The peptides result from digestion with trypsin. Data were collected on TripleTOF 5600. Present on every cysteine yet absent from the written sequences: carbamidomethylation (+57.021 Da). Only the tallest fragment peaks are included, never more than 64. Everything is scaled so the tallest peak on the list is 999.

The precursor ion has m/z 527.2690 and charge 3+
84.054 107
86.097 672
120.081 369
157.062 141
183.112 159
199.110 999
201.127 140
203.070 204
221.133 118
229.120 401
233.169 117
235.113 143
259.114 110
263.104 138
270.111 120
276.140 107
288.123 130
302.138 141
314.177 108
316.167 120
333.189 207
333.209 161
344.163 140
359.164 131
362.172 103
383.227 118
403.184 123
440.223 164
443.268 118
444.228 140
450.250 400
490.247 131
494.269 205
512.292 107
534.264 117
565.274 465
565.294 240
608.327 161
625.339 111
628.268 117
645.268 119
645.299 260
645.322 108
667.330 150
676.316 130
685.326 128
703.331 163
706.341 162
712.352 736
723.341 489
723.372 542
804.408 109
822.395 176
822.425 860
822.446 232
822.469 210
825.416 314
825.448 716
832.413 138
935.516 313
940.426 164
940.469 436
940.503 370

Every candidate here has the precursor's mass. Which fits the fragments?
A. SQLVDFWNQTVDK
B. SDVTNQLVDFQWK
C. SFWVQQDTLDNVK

Candidate B, SDVTNQLVDFQWK. b and y ions with a match: 0 for A, 8 for B and 1 for C.

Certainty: secure, 99%
Peak identities:
m/z 333.189: y2
m/z 608.327: y4
m/z 723.341: y5
m/z 362.172: y5^2
m/z 822.425: y6
m/z 935.516: y7
m/z 203.070: b2
m/z 302.138: b3
m/z 403.184: b4
m/z 645.299: b6
m/z 316.167: y2-NH3
m/z 444.228: y3-NH3
m/z 804.408: y6-H2O
m/z 628.268: b6-NH3
m/z 86.097: imm(L/I)
m/z 120.081: imm(F)